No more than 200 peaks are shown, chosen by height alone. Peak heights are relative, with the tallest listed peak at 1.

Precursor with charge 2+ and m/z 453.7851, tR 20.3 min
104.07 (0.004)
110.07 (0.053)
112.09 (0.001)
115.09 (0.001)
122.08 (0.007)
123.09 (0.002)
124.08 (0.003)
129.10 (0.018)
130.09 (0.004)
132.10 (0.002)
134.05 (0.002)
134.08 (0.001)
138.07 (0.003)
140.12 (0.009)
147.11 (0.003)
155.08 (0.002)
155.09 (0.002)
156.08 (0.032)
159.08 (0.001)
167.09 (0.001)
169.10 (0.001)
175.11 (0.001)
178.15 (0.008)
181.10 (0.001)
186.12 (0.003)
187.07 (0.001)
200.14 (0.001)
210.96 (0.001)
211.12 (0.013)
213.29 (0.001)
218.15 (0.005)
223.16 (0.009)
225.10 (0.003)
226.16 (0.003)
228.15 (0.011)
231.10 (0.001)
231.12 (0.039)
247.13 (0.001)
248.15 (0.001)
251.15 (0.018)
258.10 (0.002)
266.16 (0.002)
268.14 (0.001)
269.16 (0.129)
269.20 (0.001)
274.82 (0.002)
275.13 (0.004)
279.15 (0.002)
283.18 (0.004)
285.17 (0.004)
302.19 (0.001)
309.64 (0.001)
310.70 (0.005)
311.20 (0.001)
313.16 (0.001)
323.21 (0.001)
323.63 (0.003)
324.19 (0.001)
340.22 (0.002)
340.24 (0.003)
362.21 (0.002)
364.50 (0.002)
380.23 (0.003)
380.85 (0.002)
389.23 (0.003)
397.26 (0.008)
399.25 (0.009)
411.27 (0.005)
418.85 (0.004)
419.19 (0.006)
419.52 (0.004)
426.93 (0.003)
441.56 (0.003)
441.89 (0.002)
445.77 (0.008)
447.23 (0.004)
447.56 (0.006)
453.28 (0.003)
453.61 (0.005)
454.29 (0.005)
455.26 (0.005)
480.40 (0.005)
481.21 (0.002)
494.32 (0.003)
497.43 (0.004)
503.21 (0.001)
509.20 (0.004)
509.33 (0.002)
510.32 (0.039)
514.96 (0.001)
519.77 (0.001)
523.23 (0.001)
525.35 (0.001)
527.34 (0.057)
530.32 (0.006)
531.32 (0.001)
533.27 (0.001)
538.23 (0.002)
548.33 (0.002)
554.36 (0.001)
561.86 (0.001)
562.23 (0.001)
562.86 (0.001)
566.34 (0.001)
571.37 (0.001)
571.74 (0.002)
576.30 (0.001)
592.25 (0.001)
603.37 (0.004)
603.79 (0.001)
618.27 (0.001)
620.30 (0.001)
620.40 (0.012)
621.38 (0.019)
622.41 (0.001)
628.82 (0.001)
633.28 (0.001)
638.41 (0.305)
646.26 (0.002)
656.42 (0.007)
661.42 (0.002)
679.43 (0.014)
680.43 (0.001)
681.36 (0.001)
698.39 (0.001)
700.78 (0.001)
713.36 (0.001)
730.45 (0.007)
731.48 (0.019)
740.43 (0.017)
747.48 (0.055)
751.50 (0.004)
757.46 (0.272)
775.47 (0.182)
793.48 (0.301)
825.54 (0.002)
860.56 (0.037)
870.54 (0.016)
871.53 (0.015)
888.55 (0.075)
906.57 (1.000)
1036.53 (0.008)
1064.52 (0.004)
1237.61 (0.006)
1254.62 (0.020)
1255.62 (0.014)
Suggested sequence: ARGPKKHL
Confidence: firm
Calculated monoisotopic mass: 905.5559 Da; Bonds covered: 6 of 7; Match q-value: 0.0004; Order taken from the database: A1-R2
Ion assignments:
110.07 → imm. H
112.09 → imm. R-NH3
132.10 → y1
211.12 → b2-NH3
228.15 → b2
251.15 → y2-H2O
268.14 → b3-NH3
269.16 → y2
283.18 → internal-GPK
285.17 → b3
310.70 → b6-H2O²⁺
311.20 → b6-NH3²⁺
340.22 → y6²⁺
380.23 → y3-NH3
397.26 → y3
411.27 → internal-GPKK
510.32 → b5
525.35 → y4
620.40 → b6-H2O
621.38 → b6-NH3
638.41 → b6
679.43 → y6
680.43 → y6 isotope
747.48 → a7
757.46 → b7-H2O
775.47 → b7
906.57 → precursor

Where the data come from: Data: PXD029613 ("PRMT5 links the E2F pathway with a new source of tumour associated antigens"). The sample is from Homo sapiens. HLA class I complexes immunoprecipitated with W6/32 antibody, eluted with acetic acid, peptides separated on ProSwift RP-1S into two pooled fractions (even/odd), label-free, Orbitrap Fusion Lumos. The sample: strain: HCT116; material: colon cancer cells. Protease treatment was omitted before the peptides were measured. The mass spectrometer used for acquisition was Orbitrap Fusion Lumos.